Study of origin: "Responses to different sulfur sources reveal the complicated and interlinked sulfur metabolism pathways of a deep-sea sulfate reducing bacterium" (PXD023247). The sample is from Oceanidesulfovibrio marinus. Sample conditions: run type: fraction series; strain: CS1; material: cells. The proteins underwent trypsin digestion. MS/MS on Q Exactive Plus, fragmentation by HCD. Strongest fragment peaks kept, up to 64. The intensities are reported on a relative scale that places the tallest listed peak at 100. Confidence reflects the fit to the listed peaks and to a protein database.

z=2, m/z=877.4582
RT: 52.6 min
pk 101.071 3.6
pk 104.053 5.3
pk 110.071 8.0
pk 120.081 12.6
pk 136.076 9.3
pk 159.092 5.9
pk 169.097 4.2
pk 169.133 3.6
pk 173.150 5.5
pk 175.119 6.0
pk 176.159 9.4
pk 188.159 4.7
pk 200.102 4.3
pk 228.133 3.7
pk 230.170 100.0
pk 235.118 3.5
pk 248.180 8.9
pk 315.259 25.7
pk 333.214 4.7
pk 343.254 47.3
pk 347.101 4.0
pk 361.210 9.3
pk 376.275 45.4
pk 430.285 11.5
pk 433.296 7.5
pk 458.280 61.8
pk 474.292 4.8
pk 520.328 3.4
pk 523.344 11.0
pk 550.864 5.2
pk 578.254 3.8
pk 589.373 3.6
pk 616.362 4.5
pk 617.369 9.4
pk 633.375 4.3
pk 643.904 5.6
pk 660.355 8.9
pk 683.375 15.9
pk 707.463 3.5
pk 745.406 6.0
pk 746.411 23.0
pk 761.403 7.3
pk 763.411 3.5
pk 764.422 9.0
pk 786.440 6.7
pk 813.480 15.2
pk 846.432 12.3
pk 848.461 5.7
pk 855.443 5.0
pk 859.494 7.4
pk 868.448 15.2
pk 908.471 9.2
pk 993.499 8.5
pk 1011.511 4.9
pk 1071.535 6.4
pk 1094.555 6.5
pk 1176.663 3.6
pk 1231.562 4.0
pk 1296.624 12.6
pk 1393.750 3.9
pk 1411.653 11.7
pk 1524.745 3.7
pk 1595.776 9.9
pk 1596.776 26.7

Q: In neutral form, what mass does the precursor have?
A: 1752.902 Da, found by subtracting 1.00728 from the m/z and multiplying the difference by 2.

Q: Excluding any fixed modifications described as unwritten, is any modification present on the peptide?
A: Yes, modified as follows: a TMT 6/10/11-plex tag on the N-terminus, oxidation on W3, carbamidomethylation on C7 and a TMT 6/10/11-plex tag on K9.

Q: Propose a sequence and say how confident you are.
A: [+229.1629]-IDW[+15.9949]TFYC[+57.0215]FK[+229.1629] (90%)

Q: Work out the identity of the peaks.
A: 376.275 = y1+, 523.344 = y2+, 683.375 = y3+, 846.432 = y4+, 993.499 = y5+, 1094.555 = y6+, 1296.624 = y7+, 1411.653 = y8+, 343.254 = b1+, 458.280 = b2+, 660.355 = b3+, 761.403 = b4+, 908.471 = b5+, 1071.535 = b6+, 1231.562 = b7+, 315.259 = a1+, 430.285 = a2+, 868.448 = parent-H2O++, 120.081 = F immonium, 136.076 = Y immonium, 159.092 = W immonium, 230.170 = cleaved tag

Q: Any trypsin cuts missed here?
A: None were missed.

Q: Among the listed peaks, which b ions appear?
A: b1, b2, b3, b4, b5, b6 and b7.